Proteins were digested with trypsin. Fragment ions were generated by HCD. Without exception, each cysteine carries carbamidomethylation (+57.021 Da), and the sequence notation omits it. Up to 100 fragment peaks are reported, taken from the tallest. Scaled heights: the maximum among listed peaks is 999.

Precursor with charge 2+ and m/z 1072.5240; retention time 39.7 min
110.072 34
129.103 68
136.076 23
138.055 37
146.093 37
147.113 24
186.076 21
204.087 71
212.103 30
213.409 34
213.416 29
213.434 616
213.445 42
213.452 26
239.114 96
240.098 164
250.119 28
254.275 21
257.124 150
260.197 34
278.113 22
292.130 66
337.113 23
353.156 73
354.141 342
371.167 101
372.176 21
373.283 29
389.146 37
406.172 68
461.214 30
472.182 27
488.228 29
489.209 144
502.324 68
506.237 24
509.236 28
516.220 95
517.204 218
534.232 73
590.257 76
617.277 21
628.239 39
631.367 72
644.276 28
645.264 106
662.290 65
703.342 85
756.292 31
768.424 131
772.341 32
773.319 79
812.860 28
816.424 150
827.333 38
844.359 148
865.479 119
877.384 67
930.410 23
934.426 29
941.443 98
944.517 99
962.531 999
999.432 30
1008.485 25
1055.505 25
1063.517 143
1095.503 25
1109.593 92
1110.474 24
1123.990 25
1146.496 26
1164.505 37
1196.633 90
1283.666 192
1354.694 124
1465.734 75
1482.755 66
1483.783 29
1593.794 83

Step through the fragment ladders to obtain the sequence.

Precursor: m/z 1072.5240; charge: 2+; neutral mass: 2143.033 Da.

Beginning at water plus a proton (19.018), read the y ions from the C-terminus:
y1 147.113: +128.095 = K
y2 260.197: +113.084 = L/I
y3 373.283: +113.086 = L/I
y4 502.324: +129.041 = E
y5 631.367: +129.043 = E
y6 768.424: +137.057 = H
y7 865.479: +97.055 = P
y8 962.531: +97.052 = P
y9 1109.593: +147.062 = F
y10 1196.633: +87.040 = S
y11 1283.666: +87.033 = S
y12 1354.694: +71.028 = A
y13 1482.755: +128.061 = Q
Final y -> MH+: 661.29 = unidentified residues

b series | from N-terminus | start H+ (1.007):
b2 257.124: +256.117 = a mass that would fit Q + Q
b3 371.167: +114.043 = N
b4 534.232: +163.065 = Y
b5 662.290: +128.058 = Q

Partial sequence: (256.117 Da)NYQQASSFPPHEELLK. L is written for L/I.

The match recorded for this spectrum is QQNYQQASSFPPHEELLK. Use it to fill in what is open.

- QQ: calculated 256.117, observed 256.117
Total: 2143.033 Da calculated, 2143.033 Da from the precursor.

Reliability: 0.99
Explained peaks: 110.072: imm H, 129.103: y1-H2O, 136.076: imm Y, 147.113: y1, 239.114: b2-H2O, 240.098: b2-NH3, 250.119: internal NY-CO, 257.124: b2, 260.197: y2, 278.113: internal NY, 292.130: internal YQ, 353.156: b3-H2O, 354.141: b3-NH3, 371.167: b3, 372.176: internal EEL, 373.283: y3, 406.172: internal QNY, 461.214: internal PPHE, 502.324: y4, 506.237: a4, 509.236: internal HEEL, 516.220: b4-H2O, 517.204: b4-NH3, 534.232: b4, 590.257: internal PPHEE, 631.367: y5, 644.276: b5-H2O, 645.264: b5-NH3, 662.290: b5, 703.342: internal PPHEEL, 768.424: y6, 772.341: b6-H2O, 773.319: b6-NH3, 812.860: b14-H2O^2+, 844.359: b7-NH3, 865.479: y7, 877.384: b15-H2O^2+, 930.410: b8-H2O, 944.517: y8-H2O, 962.531: y8, 1063.517: prec-H2O^2+, 1109.593: y9, 1164.505: b10-H2O, 1196.633: y10, 1283.666: y11, 1354.694: y12, 1465.734: y13-NH3, 1482.755: y13, 1593.794: y14-NH3